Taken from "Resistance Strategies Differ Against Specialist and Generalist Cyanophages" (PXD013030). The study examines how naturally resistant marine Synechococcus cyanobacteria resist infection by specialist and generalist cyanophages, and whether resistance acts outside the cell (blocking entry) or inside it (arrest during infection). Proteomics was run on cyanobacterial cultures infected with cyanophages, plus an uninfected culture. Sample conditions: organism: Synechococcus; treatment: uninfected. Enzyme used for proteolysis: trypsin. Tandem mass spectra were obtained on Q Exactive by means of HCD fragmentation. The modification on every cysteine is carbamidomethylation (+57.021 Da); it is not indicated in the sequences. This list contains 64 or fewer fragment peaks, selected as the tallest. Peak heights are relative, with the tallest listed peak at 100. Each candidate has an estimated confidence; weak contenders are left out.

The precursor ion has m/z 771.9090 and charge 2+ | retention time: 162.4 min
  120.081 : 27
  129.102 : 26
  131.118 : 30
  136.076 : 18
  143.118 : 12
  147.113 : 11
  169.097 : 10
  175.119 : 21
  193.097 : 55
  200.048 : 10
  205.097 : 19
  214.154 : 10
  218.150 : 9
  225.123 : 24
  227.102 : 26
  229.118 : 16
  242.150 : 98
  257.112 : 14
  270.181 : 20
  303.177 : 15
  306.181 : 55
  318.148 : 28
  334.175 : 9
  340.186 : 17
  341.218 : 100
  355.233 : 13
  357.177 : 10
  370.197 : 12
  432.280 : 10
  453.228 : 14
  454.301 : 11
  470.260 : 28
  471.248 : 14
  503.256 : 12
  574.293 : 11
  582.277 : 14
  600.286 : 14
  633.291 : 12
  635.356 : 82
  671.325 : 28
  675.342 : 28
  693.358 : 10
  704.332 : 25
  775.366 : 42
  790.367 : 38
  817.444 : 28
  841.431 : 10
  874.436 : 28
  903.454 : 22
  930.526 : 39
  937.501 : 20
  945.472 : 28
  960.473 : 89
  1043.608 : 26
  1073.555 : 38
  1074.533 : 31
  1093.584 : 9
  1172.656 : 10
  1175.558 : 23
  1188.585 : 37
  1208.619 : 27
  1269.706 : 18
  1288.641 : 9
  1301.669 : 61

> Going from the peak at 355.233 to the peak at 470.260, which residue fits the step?
The step is 115.027; aspartate (D) has residue mass 115.027 and matches it.

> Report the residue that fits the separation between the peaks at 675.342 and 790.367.
The peaks are 115.025 apart, matching aspartate (D) with residue mass 115.027.

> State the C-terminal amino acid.
Arginine, i.e. R.

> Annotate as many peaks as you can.
175.119 = y1; 303.177 = y2; 503.256 = y4; 574.293 = y5; 675.342 = y6; 790.367 = y7; 903.454 = y8; 960.473 = y9; 1073.555 = y10; 1188.585 = y11; 1301.669 = y12; 242.150 = b2; 355.233 = b3; 470.260 = b4; 225.123 = b2-NH3; 1093.584 = b11-H2O; 214.154 = a2; 357.177 = internal QLD

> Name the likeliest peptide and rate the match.
LQLDLGLDTAAEQR
ID confidence: 99%

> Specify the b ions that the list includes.
b2, b3 and b4.